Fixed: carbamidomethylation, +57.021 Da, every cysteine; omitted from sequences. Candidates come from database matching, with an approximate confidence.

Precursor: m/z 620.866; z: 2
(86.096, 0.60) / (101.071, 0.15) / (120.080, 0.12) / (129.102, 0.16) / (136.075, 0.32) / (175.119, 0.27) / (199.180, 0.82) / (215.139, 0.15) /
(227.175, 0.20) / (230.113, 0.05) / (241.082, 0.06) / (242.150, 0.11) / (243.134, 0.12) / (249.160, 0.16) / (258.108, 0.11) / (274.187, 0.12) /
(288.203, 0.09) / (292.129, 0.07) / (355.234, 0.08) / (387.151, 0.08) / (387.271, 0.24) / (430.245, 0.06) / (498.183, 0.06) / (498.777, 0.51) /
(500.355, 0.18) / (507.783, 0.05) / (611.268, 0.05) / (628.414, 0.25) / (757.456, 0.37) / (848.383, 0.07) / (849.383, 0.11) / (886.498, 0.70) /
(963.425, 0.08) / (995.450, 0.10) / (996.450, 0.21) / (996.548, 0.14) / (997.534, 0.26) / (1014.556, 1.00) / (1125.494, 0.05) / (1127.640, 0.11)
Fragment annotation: y1 at 175.119, y2 at 274.187, y3 at 387.271, y4 at 500.355, y5 at 628.414, y6 at 757.456, y7 at 886.498, y8 at 1014.556, y8²⁺ at 507.783, y9 at 1127.640, b2 at 227.175, b3 at 355.234, y8-H2O at 996.548, y8-NH3 at 997.534, y8-H2O²⁺ at 498.777, a2 at 199.180, int. QE-CO at 230.113, int. IQ at 242.150, int. QE at 258.108, int. QEE at 387.151, Imm-L/I at 86.096, Imm-Q at 101.071
Assignment: IIQEEQILVR (almost certain)
Mods: none
Formula: C55H97N15O17
Calculated monoisotopic mass: 1239.7187 Da
Cleavages seen: 9 of 9
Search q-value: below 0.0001
Measured neutral mass: 1239.717 Da
Order not fixed by the main ion series: none

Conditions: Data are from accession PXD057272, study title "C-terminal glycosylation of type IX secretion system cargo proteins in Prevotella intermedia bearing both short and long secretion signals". The sample was sourced from Prevotella intermedia ATCC 25611 = DSM 20706. Sample details: strain: ATCC 25611; medium: brain-heart infusion and tryptic soy broth with hemin, vitamin K and cysteine; time: 24 h growth. For digestion, trypsin was used. Measured on Orbitrap Fusion Lumos.